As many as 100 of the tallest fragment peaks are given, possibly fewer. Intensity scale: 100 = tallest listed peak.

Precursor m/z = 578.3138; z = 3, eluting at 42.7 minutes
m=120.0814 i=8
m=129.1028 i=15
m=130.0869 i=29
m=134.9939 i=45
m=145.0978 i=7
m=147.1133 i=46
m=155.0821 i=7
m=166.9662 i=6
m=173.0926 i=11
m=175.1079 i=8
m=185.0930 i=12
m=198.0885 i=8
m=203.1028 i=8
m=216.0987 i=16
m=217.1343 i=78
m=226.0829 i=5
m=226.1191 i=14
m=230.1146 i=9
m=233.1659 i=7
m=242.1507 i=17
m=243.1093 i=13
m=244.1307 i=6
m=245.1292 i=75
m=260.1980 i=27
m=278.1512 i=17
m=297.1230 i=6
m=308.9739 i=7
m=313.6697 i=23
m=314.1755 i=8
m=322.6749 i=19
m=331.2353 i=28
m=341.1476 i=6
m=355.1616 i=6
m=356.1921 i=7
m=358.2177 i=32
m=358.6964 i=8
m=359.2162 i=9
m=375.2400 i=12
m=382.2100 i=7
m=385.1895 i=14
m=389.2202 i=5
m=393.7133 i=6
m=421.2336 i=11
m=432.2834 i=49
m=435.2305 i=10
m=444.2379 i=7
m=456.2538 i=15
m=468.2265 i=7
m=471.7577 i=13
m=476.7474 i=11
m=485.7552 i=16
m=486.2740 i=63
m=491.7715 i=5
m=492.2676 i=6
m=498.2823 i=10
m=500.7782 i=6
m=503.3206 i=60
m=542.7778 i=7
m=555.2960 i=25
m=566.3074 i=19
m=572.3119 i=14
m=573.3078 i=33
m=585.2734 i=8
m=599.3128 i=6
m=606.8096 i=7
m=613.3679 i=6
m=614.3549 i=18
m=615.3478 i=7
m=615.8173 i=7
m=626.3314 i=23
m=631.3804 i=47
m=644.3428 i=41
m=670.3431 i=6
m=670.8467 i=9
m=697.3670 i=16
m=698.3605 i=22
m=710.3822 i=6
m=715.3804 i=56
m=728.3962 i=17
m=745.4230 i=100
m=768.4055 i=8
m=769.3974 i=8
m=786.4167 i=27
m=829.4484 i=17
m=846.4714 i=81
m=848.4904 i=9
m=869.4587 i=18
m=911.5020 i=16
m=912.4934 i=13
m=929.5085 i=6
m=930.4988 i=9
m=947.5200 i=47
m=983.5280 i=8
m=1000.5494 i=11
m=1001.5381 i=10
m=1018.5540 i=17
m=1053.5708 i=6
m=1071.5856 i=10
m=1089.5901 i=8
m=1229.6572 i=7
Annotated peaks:
147.1133: y1
260.1980: y2
331.2353: y3
432.2834: y4
503.3206: y5
631.3804: y6
745.4230: y7
846.4714: y8
947.5200: y9
1018.5540: y10
1089.5901: y11
245.1292: b2
358.2177: b3
486.2740: b4
573.3078: b5
644.3428: b6
715.3804: b7
786.4167: b8
129.1028: y1-H2O
130.0869: y1-NH3
613.3679: y6-H2O
614.3549: y6-NH3
728.3962: y7-NH3
829.4484: y8-NH3
929.5085: y9-H2O
930.4988: y9-NH3
1000.5494: y10-H2O
1001.5381: y10-NH3
500.7782: y10-H2O²⁺
1071.5856: y11-H2O
1229.6572: y13-H2O
615.8173: y13-NH3²⁺
555.2960: b5-H2O
626.3314: b6-H2O
697.3670: b7-H2O
698.3605: b7-NH3
768.4055: b8-H2O
769.3974: b8-NH3
869.4587: b9-H2O
217.1343: a2
572.3119: parent-H2O³⁺
145.0978: internal AT-CO
155.0821: internal AT-H2O
173.0926: internal AT
175.1079: internal TT-CO
185.0930: internal TT-H2O
198.0885: internal QS-H2O
203.1028: internal TT
216.0987: internal QS
226.1191: internal AAT-H2O
230.1146: internal SAA
242.1507: internal LQ
243.1093: internal NQ
244.1307: internal AAT
389.2202: internal FLQ
120.0814: imm. F
Proposed sequence: PFLQSAAATTNQATALK
Reliability: 0.99
Not ruled out: nothing close
Modified residues: none | Molecular formula: C76H125N21O25 | Calculated monoisotopic mass: 1731.9155 Da | Share of listed intensity explained: 75% | Organism: Homo sapiens | Neutral mass: 1731.920 Da

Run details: The sample material stems from Homo sapiens. The protease here was trypsin. Peptide fragmentation: HCD.